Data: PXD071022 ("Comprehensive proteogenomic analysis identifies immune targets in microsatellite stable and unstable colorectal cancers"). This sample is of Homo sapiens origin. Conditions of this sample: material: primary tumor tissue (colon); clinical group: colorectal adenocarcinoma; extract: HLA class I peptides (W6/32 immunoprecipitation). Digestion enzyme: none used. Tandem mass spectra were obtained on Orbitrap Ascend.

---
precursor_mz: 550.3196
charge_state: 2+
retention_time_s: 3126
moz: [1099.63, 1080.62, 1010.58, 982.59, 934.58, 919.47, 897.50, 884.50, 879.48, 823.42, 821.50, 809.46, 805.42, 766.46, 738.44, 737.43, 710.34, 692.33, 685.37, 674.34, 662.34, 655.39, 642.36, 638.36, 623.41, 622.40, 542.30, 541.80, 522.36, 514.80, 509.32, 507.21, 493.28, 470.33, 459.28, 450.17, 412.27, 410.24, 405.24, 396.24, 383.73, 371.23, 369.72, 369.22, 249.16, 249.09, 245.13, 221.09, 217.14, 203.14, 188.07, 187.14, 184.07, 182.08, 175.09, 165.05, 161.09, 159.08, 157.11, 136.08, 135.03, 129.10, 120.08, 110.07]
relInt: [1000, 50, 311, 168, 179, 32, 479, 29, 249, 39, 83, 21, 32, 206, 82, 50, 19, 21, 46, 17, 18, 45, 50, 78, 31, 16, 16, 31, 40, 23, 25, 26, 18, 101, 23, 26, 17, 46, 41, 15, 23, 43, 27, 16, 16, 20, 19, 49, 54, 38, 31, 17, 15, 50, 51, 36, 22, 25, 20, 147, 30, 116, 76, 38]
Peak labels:
- 203.14: y2 +IA
- 396.24: b4
- 509.32: b5 +L
- 638.36: b6 +E
- 766.46: b7 +K
- 383.73: b7++
- 897.50: b8 +M
- 1010.58: b9 +I
- 879.48: b8-H2O
- 982.59: a9
- 541.80: precursor-NH3++
- 1099.63: precursor
- 371.23: LEK internal
Sequences that fit:
#1 RPAALEKMIA (confident, 99%)
Mods: none | Elemental formula: C48H86N14O13S | Precursor error: +2.5 ppm | Bonds covered: 6 of 9 | Species: Homo sapiens | Measured neutral mass: 1098.625 Da | Order taken from the database: R1-A4